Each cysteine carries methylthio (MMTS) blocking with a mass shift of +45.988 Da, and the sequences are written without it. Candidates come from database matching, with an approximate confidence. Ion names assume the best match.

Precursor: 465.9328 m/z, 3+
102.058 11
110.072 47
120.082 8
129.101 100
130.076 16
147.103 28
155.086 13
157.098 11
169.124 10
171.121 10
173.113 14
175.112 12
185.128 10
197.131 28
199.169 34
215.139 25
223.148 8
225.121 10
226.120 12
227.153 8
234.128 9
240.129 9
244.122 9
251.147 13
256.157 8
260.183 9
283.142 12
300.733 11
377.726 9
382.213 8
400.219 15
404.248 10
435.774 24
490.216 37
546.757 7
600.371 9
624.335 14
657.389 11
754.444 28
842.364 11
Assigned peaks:
y1-H2O: 129.10
a2: 215.14
b2-H2O: 225.12
y7²⁺: 377.73
y3: 404.25
y5: 600.37
b6-H2O: 624.34
y6: 657.39
y7: 754.44
Peptide call: ELGDKVPGPVKEK (fairly confident, 90%)
Modifications: none | Theoretical neutral mass: 1394.7769 Da | Precursor mass error: -0.3 ppm | Explained intensity: 32% | Bonds covered: 4 of 12 | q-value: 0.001 | Neutral mass: 1394.777 Da

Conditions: Biological source: Solanum tuberosum. Experimental condition: material: tuber tissue. Digestion was done with trypsin. Spectrometer: Q Exactive.